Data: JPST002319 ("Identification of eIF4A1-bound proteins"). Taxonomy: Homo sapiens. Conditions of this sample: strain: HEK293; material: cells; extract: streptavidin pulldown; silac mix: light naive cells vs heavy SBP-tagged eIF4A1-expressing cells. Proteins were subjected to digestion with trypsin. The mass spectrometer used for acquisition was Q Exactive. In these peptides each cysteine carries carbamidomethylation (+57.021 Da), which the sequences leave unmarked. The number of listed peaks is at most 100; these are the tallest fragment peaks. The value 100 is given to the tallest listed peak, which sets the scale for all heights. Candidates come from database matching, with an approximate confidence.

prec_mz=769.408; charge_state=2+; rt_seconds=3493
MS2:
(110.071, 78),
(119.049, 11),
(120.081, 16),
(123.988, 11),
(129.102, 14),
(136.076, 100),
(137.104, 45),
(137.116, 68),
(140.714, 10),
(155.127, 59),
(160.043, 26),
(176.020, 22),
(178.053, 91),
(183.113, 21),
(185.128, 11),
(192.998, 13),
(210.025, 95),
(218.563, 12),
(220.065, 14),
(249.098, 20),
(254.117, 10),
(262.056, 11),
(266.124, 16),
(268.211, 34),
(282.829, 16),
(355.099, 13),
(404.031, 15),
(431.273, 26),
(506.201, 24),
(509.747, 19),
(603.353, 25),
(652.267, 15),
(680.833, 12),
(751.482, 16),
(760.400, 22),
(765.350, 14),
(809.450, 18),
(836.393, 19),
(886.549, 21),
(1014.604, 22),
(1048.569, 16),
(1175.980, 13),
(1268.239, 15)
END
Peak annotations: 155.127 = y1 +K[Label:13C(6)15N(2)]; 268.211 = y2 +L; 431.273 = y3 +Y; 603.353 = y5 +TA; 886.549 = y8 +LAV; 1014.604 = y9 +Q; 652.267 = b5; 765.350 = b6 +L; 836.393 = b7 +A; 137.116 = y1-H2O; 506.201 = b4-H2O; 509.747 = b9-H2O++; 760.400 = prec-H2O++; 185.128 = LA internal; 266.124 = QH internal; 110.071 = imm H; 136.076 = imm Y
Hits:
1) EEQHQLAVTAYLK[Label:13C(6)15N(2)]	high
Mods: a heavy SILAC label on K13
Elemental formula: C62[13C]6H108N16[15N]2O22
Explained intensity: 50%
Bonds covered: 8 of 12
Taxon: Homo sapiens
Stretches of unproven order: E1-H4, T9-A10